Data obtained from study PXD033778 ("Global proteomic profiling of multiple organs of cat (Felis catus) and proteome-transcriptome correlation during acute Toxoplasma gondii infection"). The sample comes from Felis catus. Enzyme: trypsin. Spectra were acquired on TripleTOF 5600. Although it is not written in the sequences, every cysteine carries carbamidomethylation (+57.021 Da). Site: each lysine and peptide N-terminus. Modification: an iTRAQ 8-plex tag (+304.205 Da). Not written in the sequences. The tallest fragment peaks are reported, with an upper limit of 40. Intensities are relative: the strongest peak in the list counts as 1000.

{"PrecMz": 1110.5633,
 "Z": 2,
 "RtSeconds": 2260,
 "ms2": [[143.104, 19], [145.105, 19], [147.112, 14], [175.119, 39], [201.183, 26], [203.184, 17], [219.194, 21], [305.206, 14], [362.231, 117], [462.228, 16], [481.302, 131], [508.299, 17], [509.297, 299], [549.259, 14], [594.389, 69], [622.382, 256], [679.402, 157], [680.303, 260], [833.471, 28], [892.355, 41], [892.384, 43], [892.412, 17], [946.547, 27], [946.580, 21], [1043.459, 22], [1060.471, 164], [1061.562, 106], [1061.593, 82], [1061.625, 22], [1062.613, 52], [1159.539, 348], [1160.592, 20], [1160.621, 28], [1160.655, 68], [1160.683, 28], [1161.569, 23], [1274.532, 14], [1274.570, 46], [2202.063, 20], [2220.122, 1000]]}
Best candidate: GFIGPGIDVPAPDMSTGER 99%
Mods: only the fixed ones
Formula: C90[13C]7H154N25[15N]O31S
Precursor mass error: -3.5 ppm
Explained intensity: 85%
Backbone bonds with an ion: 13 of 18
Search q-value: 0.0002
From protein: Glutamate dehydrogenase 1, mitochondrial (GLUD1, A0ABI7WMV6)
Residues: 220-238
Taxon: Felis catus
Annotation: {"y1": 175.119, "b1": 362.231, "y4": 462.228, "a2": 481.302, "b2": 509.297, "y5": 549.259, "a3": 594.389, "b3": 622.382, "b4": 679.402, "y6": 680.303, "b6": 833.471, "y8": 892.384, "b7": 946.580, "y10-17": 1043.459, "y10": 1060.471, "b8": 1061.593, "y11": 1159.539, "b9": 1160.655, "y12": 1274.570, "precursor": 2220.122}